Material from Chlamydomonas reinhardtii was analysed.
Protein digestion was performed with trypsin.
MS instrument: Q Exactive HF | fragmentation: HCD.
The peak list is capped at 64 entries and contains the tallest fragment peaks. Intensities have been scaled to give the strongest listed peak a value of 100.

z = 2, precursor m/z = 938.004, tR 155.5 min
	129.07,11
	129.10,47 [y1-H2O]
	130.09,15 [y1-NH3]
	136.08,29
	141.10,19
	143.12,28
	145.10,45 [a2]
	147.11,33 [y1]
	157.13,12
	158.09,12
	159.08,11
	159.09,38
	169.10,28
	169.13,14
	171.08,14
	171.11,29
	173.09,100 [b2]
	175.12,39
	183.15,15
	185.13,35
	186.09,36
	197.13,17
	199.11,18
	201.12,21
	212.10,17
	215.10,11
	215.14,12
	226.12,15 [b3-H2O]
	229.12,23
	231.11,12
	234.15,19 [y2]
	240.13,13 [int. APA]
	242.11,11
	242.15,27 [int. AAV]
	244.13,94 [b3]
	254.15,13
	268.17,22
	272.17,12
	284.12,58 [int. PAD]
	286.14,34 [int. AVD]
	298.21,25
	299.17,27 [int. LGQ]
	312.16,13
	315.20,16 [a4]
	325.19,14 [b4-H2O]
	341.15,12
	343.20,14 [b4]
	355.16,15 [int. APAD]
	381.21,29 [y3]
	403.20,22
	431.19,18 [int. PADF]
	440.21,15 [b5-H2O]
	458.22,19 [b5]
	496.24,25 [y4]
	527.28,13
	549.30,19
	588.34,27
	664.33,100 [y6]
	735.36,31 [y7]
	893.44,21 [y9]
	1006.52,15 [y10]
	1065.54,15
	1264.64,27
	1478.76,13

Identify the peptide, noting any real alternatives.
TAAVDLGQLIGTAPADFSK
How sure: 0.99
Close rivals: none close